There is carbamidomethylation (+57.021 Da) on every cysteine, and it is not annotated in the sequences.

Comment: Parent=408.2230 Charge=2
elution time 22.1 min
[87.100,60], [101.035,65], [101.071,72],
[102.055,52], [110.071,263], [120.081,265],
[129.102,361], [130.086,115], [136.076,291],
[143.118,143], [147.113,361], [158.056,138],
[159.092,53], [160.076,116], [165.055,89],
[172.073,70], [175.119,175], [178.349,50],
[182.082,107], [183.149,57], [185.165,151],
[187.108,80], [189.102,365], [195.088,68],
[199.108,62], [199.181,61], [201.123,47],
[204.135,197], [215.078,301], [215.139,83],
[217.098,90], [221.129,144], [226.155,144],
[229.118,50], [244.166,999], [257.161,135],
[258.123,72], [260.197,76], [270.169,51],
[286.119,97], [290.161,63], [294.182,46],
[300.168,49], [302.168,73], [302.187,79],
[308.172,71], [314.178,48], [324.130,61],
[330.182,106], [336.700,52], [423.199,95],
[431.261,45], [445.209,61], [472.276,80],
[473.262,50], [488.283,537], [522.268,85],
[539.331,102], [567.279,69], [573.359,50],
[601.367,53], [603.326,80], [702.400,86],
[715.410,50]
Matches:
* [Carbamyl]-GGGIGGGIGK - 85%
Modified residues: carbamylation on the N-terminus; Theoretical neutral mass: 814.4297 Da; Precursor error: +2.1 ppm; Matched intensity: 29%; Cleavages seen: 7 of 9; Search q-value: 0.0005; Neutral mass: 814.431 Da; Order taken from the database: G6-I8
Interpreted peaks: 147.113 y_1 | 204.135 y_2 | 431.261 y_5 | 488.283 y_6 | 601.367 y_7 | 715.410 y_9 | 101.035 b_1 | 158.056 b_2 | 215.078 b_3 | 129.102 y_1-H2O | 130.086 y_1-NH3 | 187.108 y_2-NH3 | 172.073 internal GGG

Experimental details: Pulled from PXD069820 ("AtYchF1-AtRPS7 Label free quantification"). The sample material stems from Arabidopsis thaliana. Proteolysis was carried out with trypsin. Tandem mass spectra were obtained on Orbitrap Fusion Lumos by means of HCD fragmentation.